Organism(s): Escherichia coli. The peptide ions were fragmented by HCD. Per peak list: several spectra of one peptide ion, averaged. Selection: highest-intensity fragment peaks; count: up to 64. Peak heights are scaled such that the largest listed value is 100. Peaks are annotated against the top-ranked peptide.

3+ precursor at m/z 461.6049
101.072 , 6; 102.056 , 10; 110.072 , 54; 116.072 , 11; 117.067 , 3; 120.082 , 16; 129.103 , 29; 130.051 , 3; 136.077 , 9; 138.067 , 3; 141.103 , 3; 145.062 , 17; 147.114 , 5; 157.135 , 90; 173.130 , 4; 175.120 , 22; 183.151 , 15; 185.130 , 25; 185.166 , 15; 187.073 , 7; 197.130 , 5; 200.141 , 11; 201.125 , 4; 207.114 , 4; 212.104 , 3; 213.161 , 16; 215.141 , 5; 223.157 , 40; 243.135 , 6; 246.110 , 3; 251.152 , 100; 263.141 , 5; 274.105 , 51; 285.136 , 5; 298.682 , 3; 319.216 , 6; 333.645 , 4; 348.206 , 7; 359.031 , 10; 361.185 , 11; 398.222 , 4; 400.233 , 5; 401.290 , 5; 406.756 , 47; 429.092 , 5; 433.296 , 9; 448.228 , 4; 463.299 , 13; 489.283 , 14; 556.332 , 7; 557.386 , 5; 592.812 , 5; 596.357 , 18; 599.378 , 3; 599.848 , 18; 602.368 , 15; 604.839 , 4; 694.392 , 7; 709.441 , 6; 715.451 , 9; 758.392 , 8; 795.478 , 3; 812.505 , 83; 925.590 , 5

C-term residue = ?
Arginine, i.e. R.

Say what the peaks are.
E immonium 102.056, int(SG-CO) 117.067, int(SG) 145.062, a2 157.135, int(LS-CO) 173.130, y1 175.120, b2 185.130, int(GE) 187.073, int(LS) 201.125, int(EL-CO) 215.141, int(EL) 243.135, int(SGE) 274.105, y3 361.185, y11(3+) 400.233, y7(2+) 406.756, y8(2+) 463.299, y4 489.283, y10(2+) 556.332, y11(2+) 599.848, y5 602.368, y6 715.451, y7-NH3 795.478, y7 812.505, y8 925.590

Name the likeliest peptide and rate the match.
ALSGELPLLKGER (confidence 0.99)